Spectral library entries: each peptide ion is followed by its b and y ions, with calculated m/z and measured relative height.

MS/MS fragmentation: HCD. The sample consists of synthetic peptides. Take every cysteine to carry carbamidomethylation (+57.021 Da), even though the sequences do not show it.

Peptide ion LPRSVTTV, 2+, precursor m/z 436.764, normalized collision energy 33
118.086 938 y1
211.144 31 b2
219.134 979 y2
227.642 10 b4²⁺
277.176 31 b5²⁺
320.182 20 y3
327.700 41 b6²⁺
367.245 133 b3
378.224 20 b7²⁺
380.222 20 y7²⁺
419.250 112 y4
454.277 224 b4
553.346 622 b5
654.393 999 b6
662.383 143 y6
755.441 560 b7
759.436 662 y7

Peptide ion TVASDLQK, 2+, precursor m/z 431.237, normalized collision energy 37
147.113 240 y1
201.123 909 b2
272.160 30 b3
275.171 440 y2
331.179 20 y6²⁺
359.193 529 b4
388.255 330 y3
503.282 170 y4
590.314 280 y5
661.352 999 y6
760.420 40 y7

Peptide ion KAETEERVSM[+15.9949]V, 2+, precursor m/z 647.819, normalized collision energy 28
118.086 16 y1
200.139 467 b2
265.122 209 y2
329.182 403 b3
352.154 258 y3
430.230 129 b4
451.222 64 y4
472.246 32 b8²⁺
515.762 113 b9²⁺
548.253 32 y9²⁺
559.272 242 b5
583.772 48 y10²⁺
589.280 967 b10²⁺
607.323 709 y5
688.315 113 b6
736.366 387 y6
865.408 258 y7
943.484 129 b8
966.456 532 y8
1030.516 113 b9
1095.499 838 y9
1166.536 999 y10

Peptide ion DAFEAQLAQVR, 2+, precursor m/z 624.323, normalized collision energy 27
175.119 130 y1
187.071 170 b2
274.187 150 y2
334.140 310 b3
393.235 20 y7²⁺
402.246 280 y3
457.756 20 y8²⁺
463.182 220 b4
473.283 639 y4
531.291 220 y9²⁺
534.219 140 b5
586.367 529 y5
662.278 80 b6
714.426 679 y6
775.362 110 b7
785.463 999 y7
846.399 40 b8
914.505 579 y8
974.458 20 b9
1061.574 100 y9
1073.526 20 b10

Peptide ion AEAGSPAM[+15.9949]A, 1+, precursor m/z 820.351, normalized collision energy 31
201.087 50 b2
237.090 300 y2
272.124 20 b3
308.127 100 y3
405.180 999 y4
416.178 30 b5
492.212 90 y5
513.230 20 b6
549.234 20 y6
584.267 50 b7
620.271 40 y7
731.303 20 b8

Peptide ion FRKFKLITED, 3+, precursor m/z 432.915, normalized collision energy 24
134.045 739 y1
263.087 30 y2
304.177 20 b2
354.221 40 b5²⁺
364.135 20 y3
410.763 100 b6²⁺
432.272 30 b3
467.305 370 b7²⁺
517.829 729 b8²⁺
579.340 20 b4
582.350 999 b9²⁺
707.435 30 b5
820.519 40 b6
933.603 30 b7

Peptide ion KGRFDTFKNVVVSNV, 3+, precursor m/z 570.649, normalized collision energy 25
118.086 656 y1
186.124 125 b2
232.129 718 y2
302.664 31 b5²⁺
319.161 500 y3
418.230 156 y4
490.769 62 b8²⁺
547.791 62 b9²⁺
597.325 312 b10²⁺
604.320 125 b5
646.859 780 b11²⁺
696.393 937 b12²⁺
705.368 62 b6
739.909 999 b13²⁺
796.931 656 b14²⁺
852.436 62 b7

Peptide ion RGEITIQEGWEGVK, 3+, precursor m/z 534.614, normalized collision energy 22
147.113 80 y1
246.181 20 y2
279.156 110 b5²⁺
303.203 130 y3
309.666 20 y5²⁺
335.698 200 b6²⁺
338.177 20 y6²⁺
343.172 10 b3
399.727 180 b7²⁺
402.698 50 y7²⁺
432.245 80 y4
456.257 170 b4
464.248 170 b8²⁺
466.727 380 y8²⁺
492.759 30 b9²⁺
523.269 150 y9²⁺
557.304 999 b5
585.799 10 b10²⁺
618.325 100 y5
650.320 20 b11²⁺
670.388 679 b6
675.346 579 y6
678.831 30 b12²⁺
798.447 150 b7
804.389 579 y7
927.489 10 b8
932.447 350 y8
984.511 20 b9
1045.531 20 y9

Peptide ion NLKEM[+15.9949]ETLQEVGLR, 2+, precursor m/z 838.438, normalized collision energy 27
175.119 222 y1
228.134 111 b2
345.224 222 y3
444.293 111 y4
485.272 222 b4
573.336 111 y5
701.394 111 y6
724.874 999 y12²⁺
781.416 111 y13²⁺
915.526 222 y8
1044.568 222 y9
1191.604 333 y10
1320.646 444 y11

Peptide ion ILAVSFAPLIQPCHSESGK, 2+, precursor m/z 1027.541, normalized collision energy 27
227.175 150 b2
291.166 50 y3
298.213 280 b3
397.281 70 b4
484.313 50 b5
507.241 80 y5
631.381 100 b6
644.300 40 y6
676.835 110 y12²⁺
702.419 150 b7
712.354 50 y13²⁺
785.888 50 y14²⁺
829.404 90 y15²⁺
878.938 80 y16²⁺
901.383 430 y8
914.457 60 y17²⁺
1029.442 150 y9
1142.526 80 y10
1153.698 40 b11
1255.610 40 y11
1352.663 999 y12
1423.700 250 y13
1570.768 80 y14
1657.800 190 y15

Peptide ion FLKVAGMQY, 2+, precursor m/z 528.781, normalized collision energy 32
182.081 999 y1
261.160 200 b2
310.140 190 y2
488.323 150 b4
559.360 210 b5
616.382 490 b6
747.422 589 b7
796.402 410 y7
875.481 130 b8
909.486 90 y8